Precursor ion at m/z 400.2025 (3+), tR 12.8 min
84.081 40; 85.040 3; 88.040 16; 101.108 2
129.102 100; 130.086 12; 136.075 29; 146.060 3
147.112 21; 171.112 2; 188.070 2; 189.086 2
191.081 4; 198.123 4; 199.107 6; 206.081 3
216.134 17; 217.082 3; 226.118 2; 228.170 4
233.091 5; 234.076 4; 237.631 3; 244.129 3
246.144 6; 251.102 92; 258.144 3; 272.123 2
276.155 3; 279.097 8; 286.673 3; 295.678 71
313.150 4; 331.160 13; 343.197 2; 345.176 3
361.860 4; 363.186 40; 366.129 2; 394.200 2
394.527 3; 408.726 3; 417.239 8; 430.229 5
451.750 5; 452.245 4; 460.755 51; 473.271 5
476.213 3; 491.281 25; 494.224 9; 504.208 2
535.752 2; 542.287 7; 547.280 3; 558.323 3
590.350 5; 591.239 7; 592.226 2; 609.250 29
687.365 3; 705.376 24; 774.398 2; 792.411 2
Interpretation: DYSKDVKSEK
Reliability: confident, 99%
Chemical formula: C51H83N13O20
Error: -1.7 ppm
Explained intensity: 94%
Bond coverage: 9 of 9
Protein: E3 ubiquitin-protein ligase RBBP6 (RBBP6, Q7Z6E9)
Residues: 1113-1122
Neutral mass: 1197.586 Da
Order not shown by the fragments: none
Marked peaks: 147.112: y1 | 276.155: y2 | 363.186: y3 | 491.281: y4 | 246.144: y4^2 | 590.350: y5 | 295.678: y5^2 | 705.376: y6 | 417.239: y7^2 | 460.755: y8^2 | 542.287: y9^2 | 361.860: y9^3 | 279.097: b2 | 366.129: b3 | 494.224: b4 | 609.250: b5 | 129.102: y1-H2O | 130.086: y1-NH3 | 258.144: y2-H2O | 345.176: y3-H2O | 473.271: y4-H2O | 237.631: y4-NH3^2 | 286.673: y5-H2O^2 | 687.365: y6-H2O | 408.726: y7-NH3^2 | 451.750: y8-H2O^2 | 452.245: y8-NH3^2 | 476.213: b4-H2O | 591.239: b5-H2O | 592.226: b5-NH3 | 88.040: a1 | 251.102: a2 | 394.200: precursor-H2O^3 | 394.527: precursor-NH3^3 | 189.086: internal SE-CO | 198.123: internal SK-H2O | 216.134: internal SK | 217.082: internal SE | 228.170: internal VK | 244.129: internal KD | 313.150: internal SKD-H2O | 331.160: internal SKD | 343.197: internal KDV | 430.229: internal SKDV | 84.081: immonium K-NH3 | 101.108: immonium K | 136.075: immonium Y

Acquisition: The biological material was derived from Homo sapiens. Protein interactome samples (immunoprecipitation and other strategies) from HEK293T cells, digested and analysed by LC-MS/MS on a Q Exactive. Conditions of this sample: strain: HEK293T; material: cells. Protease used: trypsin. The spectra were recorded with HCD fragmentation.